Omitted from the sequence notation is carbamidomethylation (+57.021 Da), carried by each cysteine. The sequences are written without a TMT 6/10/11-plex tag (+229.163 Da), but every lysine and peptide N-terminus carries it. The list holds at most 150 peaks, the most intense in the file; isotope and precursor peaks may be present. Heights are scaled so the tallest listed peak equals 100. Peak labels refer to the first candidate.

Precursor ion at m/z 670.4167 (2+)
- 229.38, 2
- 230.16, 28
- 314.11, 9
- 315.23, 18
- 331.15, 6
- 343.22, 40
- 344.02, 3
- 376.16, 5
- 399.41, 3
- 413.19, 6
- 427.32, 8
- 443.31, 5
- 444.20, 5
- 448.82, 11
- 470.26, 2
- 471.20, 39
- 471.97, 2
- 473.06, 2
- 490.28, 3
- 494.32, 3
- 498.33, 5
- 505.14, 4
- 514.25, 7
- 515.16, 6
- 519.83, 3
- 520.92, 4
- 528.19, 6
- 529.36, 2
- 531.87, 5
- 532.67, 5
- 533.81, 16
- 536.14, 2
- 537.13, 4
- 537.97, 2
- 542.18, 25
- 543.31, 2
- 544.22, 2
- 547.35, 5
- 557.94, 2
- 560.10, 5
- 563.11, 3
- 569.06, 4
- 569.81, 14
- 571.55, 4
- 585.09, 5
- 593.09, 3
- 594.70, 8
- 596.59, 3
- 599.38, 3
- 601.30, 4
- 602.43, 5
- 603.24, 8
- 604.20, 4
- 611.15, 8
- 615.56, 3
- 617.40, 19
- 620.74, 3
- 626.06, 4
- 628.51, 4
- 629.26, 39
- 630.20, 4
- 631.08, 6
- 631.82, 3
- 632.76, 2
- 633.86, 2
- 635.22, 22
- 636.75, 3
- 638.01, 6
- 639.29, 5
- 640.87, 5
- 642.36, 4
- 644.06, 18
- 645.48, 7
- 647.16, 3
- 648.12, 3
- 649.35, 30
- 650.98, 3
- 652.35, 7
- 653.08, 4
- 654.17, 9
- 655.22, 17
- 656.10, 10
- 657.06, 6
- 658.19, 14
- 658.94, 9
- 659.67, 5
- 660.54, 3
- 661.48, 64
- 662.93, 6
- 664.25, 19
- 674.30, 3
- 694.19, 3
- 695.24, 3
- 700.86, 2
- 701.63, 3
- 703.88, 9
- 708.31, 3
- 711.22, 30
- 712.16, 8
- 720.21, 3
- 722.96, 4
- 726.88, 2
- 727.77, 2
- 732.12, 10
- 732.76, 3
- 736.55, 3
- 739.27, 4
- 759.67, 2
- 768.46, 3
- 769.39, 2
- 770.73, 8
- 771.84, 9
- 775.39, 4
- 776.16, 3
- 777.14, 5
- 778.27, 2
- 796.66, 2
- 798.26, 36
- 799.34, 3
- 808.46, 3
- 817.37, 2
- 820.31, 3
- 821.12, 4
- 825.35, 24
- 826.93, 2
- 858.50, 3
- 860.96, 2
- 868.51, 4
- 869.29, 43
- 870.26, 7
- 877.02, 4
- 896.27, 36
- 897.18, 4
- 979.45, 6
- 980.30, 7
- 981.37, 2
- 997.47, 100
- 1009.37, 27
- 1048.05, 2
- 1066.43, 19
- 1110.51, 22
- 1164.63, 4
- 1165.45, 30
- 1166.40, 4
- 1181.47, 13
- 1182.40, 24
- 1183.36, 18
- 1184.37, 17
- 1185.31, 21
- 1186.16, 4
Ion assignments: y3+ +GVR at 331.15; y4+ +L at 444.20; y7+ +PVA at 711.22; y8+ +S at 798.26; y9+ +A at 869.29; y10+ +Q at 997.47; b1+ +L at 343.22; b2+ +Q at 471.20; b3+ +A at 542.18; b4+ +S at 629.26; b6+ +PV at 825.35; b7+ +A at 896.27; b8+ +L at 1009.37; b9+ +G at 1066.43; b10+ +V at 1165.45; y3-NH3+ at 314.11; b4-H2O+ at 611.15; b5-H2O+ at 708.31; a1+ at 315.23; a3+ at 514.25; prec-H2O++ at 661.48; b3+ iso1 at 543.31; b4+ iso1 at 630.20; y7+ iso1 at 712.16; y8+ iso1 at 799.34; y9+ iso1 at 870.26; b7+ iso1 at 897.18; b10+ iso1 at 1166.40
Best match: LQASPVALGVR, confident
Elemental formula: C57[13C]4H107N16[15N]O16
Backbone bonds with an ion: 9 of 10
Protein's organism: Mus musculus
Precursor neutral mass: 1338.819 Da

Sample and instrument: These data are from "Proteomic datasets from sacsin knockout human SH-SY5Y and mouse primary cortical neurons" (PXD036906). The sample under study is from Mus musculus. The enzyme used for digestion was trypsin. The technique used to fragment the peptides was CID. Fragment tolerance: 0.5 m/z.